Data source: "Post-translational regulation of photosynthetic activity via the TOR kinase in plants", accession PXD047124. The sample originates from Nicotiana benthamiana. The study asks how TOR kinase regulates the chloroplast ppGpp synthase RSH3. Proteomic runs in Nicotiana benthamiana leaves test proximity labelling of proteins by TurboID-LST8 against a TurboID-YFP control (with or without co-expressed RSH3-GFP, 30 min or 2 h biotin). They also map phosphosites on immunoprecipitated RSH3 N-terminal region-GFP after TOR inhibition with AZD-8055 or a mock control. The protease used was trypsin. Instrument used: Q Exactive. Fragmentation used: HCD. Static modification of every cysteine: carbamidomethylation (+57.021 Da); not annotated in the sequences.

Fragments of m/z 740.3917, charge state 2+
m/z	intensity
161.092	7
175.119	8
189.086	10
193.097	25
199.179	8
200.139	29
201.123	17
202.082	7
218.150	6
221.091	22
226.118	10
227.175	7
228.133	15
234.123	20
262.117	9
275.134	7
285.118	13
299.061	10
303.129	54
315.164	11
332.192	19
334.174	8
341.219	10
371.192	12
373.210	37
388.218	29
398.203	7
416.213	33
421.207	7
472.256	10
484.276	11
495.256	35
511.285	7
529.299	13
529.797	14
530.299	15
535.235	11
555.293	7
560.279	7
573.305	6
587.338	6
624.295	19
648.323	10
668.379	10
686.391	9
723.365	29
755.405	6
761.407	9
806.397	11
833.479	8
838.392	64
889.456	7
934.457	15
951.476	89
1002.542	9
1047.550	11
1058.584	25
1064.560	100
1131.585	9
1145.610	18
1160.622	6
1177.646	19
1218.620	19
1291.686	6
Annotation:
mz,ion
218.15,y(2)
332.19,y(3)
495.26,y(4)
624.30,y(5)
723.37,y(6)
838.39,y(7)
951.48,y(8)
1064.56,y(9)
1177.65,y(10)
1291.69,y(11)
189.09,b(2)
303.13,b(3)
416.21,b(4)
529.30,b(5)
200.14,y(2)-H2O
201.12,y(2)-NH3
315.16,y(3)-NH3
934.46,y(8)-NH3
1160.62,y(10)-NH3
285.12,b(3)-H2O
398.20,b(4)-H2O
511.29,b(5)-H2O
161.09,a(2)
275.13,a(3)
388.22,a(4)
199.18,internal IL-CO
202.08,internal SN
227.18,internal IL
228.13,internal NI
341.22,internal NIL
ID: TSNILLDVEYNAK
Match probability: 99%
Theoretical neutral mass: 1478.7617 Da
Precursor error: +4.8 ppm
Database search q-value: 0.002
Precursor neutral mass: 1478.769 Da